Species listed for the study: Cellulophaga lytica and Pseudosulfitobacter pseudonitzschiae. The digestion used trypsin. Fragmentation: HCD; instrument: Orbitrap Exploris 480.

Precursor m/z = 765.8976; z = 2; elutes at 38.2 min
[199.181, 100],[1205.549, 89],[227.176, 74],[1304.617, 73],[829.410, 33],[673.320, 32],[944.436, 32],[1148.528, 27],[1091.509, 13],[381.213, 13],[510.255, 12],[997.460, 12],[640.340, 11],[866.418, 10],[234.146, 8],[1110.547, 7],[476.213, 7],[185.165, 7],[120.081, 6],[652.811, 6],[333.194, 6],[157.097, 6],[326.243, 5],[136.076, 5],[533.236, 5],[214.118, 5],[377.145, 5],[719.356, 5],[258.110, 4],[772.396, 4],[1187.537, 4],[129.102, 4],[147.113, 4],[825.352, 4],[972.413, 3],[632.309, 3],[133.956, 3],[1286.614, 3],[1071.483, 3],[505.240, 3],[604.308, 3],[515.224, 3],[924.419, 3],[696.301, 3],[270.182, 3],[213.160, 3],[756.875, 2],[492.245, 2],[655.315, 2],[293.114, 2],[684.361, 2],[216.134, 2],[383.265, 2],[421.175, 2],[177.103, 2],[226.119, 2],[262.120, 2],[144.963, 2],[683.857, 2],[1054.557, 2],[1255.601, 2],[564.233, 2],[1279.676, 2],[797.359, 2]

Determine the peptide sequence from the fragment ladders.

The neutral mass of the precursor (m/z 765.8976, 2+) is 1529.781 Da.

The y series goes from the C-terminus, and its starting value is water plus a proton (19.018):
y1 147.113: +128.095 = K
y2 234.146: +87.033 = S
y3 381.213: +147.067 = F
y4 510.255: +129.042 = E
y5 673.320: +163.065 = Y
y6 772.396: +99.076 = V
y7 829.410: +57.014 = G
y8 944.436: +115.026 = D
y9 1091.509: +147.073 = F
y10 1148.528: +57.019 = G
y11 1205.549: +57.021 = G
y12 1304.617: +99.068 = V
Final y -> MH+: 226.17 = a gap consistent with L/I + L/I

We read the b series from the N-terminus, starting from a proton (1.007):
b2 227.176: +226.169 = a gap consistent with L/I + L/I
b3 326.243: +99.067 = V
b4 383.265: +57.022 = G

Partial sequence: [gap 226.169]VGGFDGVYEFSK.

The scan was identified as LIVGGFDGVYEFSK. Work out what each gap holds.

LI accounts for the 226.169 gap (calc. 226.168).
Peptide mass: 1529.777 Da (calculated).

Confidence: high, 99%
Ion assignments: 120.081 -> F immonium; 129.102 -> y1-H2O; 136.076 -> Y immonium; 147.113 -> y1; 157.097 -> int(VG); 185.165 -> int(IV-CO); 199.181 -> a2; 213.160 -> int(IV); 214.118 -> int(VGG); 216.134 -> y2-H2O; 227.176 -> b2; 234.146 -> y2; 262.120 -> int(GGF); 270.182 -> int(IVG); 293.114 -> int(YE); 326.243 -> b3; 377.145 -> int(GGFD); 381.213 -> y3; 383.265 -> b4; 492.245 -> y4-H2O; 510.255 -> y4; 652.811 -> y12²⁺; 655.315 -> y5-H2O; 673.320 -> y5; 772.396 -> y6; 829.410 -> y7; 944.436 -> y8; 1091.509 -> y9; 1148.528 -> y10; 1187.537 -> y11-H2O; 1205.549 -> y11; 1286.614 -> y12-H2O; 1304.617 -> y12